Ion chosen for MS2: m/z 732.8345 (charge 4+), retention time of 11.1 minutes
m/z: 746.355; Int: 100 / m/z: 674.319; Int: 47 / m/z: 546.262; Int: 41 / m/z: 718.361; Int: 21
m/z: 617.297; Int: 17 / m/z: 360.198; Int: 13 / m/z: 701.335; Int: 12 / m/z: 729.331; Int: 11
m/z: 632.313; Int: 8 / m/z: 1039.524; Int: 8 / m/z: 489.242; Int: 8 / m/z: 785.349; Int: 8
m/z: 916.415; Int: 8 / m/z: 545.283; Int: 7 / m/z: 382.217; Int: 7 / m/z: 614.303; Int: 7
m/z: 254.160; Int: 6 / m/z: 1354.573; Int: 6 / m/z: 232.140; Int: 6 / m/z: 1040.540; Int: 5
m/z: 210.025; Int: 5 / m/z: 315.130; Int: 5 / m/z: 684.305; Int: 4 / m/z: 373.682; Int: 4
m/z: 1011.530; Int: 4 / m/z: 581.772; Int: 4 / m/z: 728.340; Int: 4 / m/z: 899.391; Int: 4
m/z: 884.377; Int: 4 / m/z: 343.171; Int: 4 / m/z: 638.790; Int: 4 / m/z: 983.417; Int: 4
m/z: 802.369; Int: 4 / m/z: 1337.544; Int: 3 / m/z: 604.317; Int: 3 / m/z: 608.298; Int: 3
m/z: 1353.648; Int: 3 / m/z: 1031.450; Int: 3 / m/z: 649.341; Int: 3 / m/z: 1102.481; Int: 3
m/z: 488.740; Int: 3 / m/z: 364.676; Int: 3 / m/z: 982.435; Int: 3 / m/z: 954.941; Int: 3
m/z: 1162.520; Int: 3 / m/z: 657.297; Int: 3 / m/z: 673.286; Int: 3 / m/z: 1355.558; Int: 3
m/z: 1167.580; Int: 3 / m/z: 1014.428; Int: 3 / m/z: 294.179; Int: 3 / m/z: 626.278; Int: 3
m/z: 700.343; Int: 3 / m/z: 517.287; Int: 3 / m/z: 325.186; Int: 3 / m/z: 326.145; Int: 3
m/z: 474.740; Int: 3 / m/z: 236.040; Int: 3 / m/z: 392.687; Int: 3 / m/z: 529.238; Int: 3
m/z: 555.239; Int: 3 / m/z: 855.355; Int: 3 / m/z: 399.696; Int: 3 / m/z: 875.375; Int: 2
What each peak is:
- 232.140: y2
- 360.198: y3
- 489.242: y4
- 546.262: y5
- 617.297: y6
- 674.319: y7
- 802.369: y8
- 916.415: y9
- 1031.450: y10
- 1102.481: y11
- 673.286: y13^2+
- 254.160: b2
- 382.217: b3
- 545.283: b4
- 632.313: b5
- 746.355: b6
- 373.682: b6^2+
- 1039.524: b9
- 1167.580: b10
- 1353.648: b12
- 343.171: y3-17
- 529.238: y5-17
- 657.297: y7-17
- 785.349: y8-17
- 392.687: y8-18^2+
- 899.391: y9-17
- 1014.428: y10-17
- 614.303: b5-18
- 729.331: b6-17
- 364.676: b6-18^2+
- 517.287: a4
- 604.317: a5
- 718.361: a6
- 1011.530: a9
- 728.340: p-18^4+
- 294.179: int(PPV)
- 315.130: int(QGE)
- 325.186: int(PVQ)
- 608.298: int(PPVQGE)
Leading candidate: RPQYSNPPVQGEVMENADNQGAGEQGR, near certain, 99%
Mods: none | Monoisotopic mass: 2927.3216 Da | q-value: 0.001 | Source protein: MYB-1a (Ybx1, Q60950) | Protein positions: 203-229 | Observed mass: 2927.309 Da

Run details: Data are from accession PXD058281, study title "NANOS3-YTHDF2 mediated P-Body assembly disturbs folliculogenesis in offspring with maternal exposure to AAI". Organism: Mus musculus. Sample details: extract: DDX6 immunoprecipitation. The peptides result from digestion with trypsin. Which instrument and fragmentation? Q Exactive HF and HCD.